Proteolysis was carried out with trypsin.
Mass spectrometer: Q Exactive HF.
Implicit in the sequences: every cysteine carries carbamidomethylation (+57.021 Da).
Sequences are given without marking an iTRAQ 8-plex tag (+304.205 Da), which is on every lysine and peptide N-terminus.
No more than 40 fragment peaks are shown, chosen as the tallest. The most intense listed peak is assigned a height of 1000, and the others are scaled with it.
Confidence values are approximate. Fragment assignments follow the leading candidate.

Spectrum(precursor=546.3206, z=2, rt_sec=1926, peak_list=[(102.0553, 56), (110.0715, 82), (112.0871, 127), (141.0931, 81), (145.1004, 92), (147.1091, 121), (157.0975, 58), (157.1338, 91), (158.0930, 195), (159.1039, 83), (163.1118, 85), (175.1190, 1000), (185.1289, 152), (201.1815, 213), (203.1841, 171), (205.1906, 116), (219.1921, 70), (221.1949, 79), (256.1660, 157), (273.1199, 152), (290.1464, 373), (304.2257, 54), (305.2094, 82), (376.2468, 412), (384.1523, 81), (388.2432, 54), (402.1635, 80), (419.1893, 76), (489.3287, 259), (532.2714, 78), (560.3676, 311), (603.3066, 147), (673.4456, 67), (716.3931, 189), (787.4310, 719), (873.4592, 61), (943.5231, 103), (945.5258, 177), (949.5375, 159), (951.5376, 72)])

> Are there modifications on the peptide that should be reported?
No, none to report.

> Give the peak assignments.
175.1190 = y1, 290.1464 = y2, 419.1893 = y3, 532.2714 = y4, 603.3066 = y5, 716.3931 = y6, 376.2468 = b1, 489.3287 = b2, 560.3676 = b3, 673.4456 = b4, 158.0930 = y1-17, 273.1199 = y2-17, 402.1635 = y3-17, 157.1338 = int LA-28, 185.1289 = int LA, 102.0553 = imm(E), 112.0871 = imm(R-17), 305.2094 = tag ion

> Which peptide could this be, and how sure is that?
ALAIEDR
Confidence in the match: near certain, 99%